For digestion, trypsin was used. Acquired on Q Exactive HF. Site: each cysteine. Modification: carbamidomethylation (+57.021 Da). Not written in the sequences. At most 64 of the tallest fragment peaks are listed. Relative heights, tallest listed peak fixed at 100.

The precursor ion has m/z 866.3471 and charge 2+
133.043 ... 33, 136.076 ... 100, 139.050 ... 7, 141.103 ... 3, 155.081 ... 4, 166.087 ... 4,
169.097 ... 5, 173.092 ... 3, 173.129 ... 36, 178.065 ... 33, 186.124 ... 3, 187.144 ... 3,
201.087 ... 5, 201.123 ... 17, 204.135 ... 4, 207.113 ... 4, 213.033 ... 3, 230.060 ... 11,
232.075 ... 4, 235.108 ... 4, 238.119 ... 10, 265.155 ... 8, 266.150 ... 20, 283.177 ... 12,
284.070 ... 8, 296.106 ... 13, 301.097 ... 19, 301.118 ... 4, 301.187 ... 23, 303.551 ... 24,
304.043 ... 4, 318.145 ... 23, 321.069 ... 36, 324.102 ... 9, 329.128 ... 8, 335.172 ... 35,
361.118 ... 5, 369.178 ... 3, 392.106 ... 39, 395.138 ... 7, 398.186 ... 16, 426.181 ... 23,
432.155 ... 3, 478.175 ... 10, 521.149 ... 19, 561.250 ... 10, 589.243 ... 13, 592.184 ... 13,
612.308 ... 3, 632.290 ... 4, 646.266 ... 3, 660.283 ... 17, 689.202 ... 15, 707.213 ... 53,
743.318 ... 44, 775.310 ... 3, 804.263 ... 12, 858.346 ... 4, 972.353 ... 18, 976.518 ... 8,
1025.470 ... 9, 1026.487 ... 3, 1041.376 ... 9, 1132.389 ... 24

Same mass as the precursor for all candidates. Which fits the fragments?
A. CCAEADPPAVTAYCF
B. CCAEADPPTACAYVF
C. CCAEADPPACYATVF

Answer C: CCAEADPPACYATVF.

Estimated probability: 99%
Explained peaks: 133.043 [a1]; 136.076 [imm(Y)]; 141.103 [internal PA-28]; 155.081 [internal AT-18]; 166.087 [y1]; 169.097 [internal PA]; 173.092 [internal AT]; 173.129 [internal TV-28]; 201.087 [internal AE]; 201.123 [internal TV]; 207.113 [internal YA-28]; 232.075 [internal CA]; 235.108 [internal YA]; 265.155 [y2]; 266.150 [internal PPA]; 296.106 [internal CY-28]; 321.069 [b2]; 324.102 [internal CY]; 329.128 [internal PAC]; 361.118 [internal CAE]; 392.106 [b3]; 395.138 [internal ACY]; 426.181 [internal PPAC]; 432.155 [internal CAEA]; 521.149 [b4]; 589.243 [internal PPACY]; 592.184 [b5]; 660.283 [internal PPACYA]; 689.202 [b6-18]; 707.213 [b6]; 804.263 [b7]; 972.353 [b9]; 1025.470 [y9]; 1132.389 [b10]